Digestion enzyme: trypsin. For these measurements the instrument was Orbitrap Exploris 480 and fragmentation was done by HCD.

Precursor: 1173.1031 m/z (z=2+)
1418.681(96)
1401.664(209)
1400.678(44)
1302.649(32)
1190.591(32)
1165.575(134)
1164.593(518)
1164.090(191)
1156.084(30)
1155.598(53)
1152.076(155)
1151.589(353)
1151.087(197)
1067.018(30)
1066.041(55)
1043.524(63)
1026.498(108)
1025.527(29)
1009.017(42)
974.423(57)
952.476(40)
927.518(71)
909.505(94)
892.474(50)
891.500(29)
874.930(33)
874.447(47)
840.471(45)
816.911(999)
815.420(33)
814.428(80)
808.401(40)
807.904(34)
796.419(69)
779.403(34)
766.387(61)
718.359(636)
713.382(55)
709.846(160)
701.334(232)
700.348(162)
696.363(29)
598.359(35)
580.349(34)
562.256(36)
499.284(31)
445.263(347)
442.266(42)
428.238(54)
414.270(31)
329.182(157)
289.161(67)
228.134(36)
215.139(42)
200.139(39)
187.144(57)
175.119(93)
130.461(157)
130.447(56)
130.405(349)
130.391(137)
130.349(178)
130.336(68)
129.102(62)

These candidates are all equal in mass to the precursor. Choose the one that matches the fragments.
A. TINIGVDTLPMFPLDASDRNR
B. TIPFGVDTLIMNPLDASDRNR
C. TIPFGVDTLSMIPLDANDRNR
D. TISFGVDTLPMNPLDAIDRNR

The answer is TINIGVDTLPMFPLDASDRNR, option A. Matched b and y ions by option: 22 for A, 9 for B, 7 for C and 5 for D.

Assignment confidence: 99%
Fragment matches: 175.119: y1+, 187.144: a2+, 200.139: int. IN-CO, 215.139: b2+, 228.134: int. IN, 289.161: y2+, 329.182: b3+, 414.270: a4+, 428.238: y3-NH3+, 442.266: b4+, 445.263: y3+, 499.284: b5+, 580.349: b6-H2O+, 598.359: b6+, 700.348: y6-H2O+, 701.334: y6-NH3+, 709.846: y12++, 713.382: b7+, 718.359: y6+, 766.387: y13++, 796.419: b8-H2O+, 807.904: y14-H2O++, 808.401: y14-NH3++, 814.428: b8+, 816.911: y14++, 909.505: b9-H2O+, 927.518: b9+, 952.476: y17++, 1009.017: y18++, 1026.498: y9-NH3+, 1043.524: y9+, 1066.041: y19++, 1155.598: b11+, 1164.090: parent-H2O++, 1164.593: parent-NH3++, 1190.591: y10+, 1400.678: y12-H2O+, 1401.664: y12-NH3+, 1418.681: y12+